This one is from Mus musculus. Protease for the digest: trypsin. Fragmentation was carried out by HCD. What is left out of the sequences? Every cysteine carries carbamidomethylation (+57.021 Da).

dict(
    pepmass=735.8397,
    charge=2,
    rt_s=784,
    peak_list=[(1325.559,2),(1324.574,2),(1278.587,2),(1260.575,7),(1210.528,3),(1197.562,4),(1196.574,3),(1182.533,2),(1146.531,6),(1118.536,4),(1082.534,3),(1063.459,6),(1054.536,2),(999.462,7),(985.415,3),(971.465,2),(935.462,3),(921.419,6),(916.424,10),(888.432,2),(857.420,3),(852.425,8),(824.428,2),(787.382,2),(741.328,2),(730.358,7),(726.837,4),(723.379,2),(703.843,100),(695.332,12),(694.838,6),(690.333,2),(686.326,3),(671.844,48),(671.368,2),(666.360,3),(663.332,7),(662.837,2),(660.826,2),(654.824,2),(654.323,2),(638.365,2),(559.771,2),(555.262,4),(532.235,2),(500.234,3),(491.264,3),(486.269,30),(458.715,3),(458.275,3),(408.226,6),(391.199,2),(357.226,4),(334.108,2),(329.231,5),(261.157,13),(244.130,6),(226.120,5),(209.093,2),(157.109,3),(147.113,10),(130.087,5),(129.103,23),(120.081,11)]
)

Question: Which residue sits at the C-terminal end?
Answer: Lysine, K.

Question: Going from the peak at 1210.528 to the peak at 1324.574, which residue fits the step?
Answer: The two peaks differ by 114.046; this matches asparagine (N), residue mass 114.043.

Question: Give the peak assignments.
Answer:
* 120.081 = Imm-F
* 129.103 = y1-18
* 130.087 = y1-17
* 147.113 = y1
* 244.130 = y2-17
* 261.157 = y2
* 329.231 = a3
* 334.108 = internal-M[+15.9949]GE
* 357.226 = b3
* 391.199 = y3-17
* 408.226 = y3
* 458.275 = a4
* 458.715 = b8(2+)
* 486.269 = b4
* 491.264 = y4-64
* 532.235 = b9(2+)
* 555.262 = y4
* 666.360 = b6-64
* 703.843 = parent-64(2+)
* 723.379 = b7-64
* 726.837 = parent-18(2+)
* 730.358 = b6
* 741.328 = y6
* 787.382 = b7
* 852.425 = b8-64
* 888.432 = a8
* 916.424 = b8
* 921.419 = y8-64
* 985.415 = y8
* 999.462 = b9-64
* 1063.459 = b9
* 1146.531 = b10-64
* 1182.533 = a10
* 1210.528 = b10
* 1260.575 = b11-64
* 1324.574 = b11

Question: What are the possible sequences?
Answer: RTVEPM[+15.9949]GEM[+15.9949]FNK 0.99

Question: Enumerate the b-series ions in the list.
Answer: b3, b4, b6, b7, b8, b9, b10 and b11.

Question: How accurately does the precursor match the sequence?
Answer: Computed m/z 735.8394, giving +0.4 ppm error.

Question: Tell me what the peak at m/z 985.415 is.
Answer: m/z 985.415 is identified as y8, representing the last 8 residues (PMGEMFNK), charge 1+.

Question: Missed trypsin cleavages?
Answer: missed=1; after R1.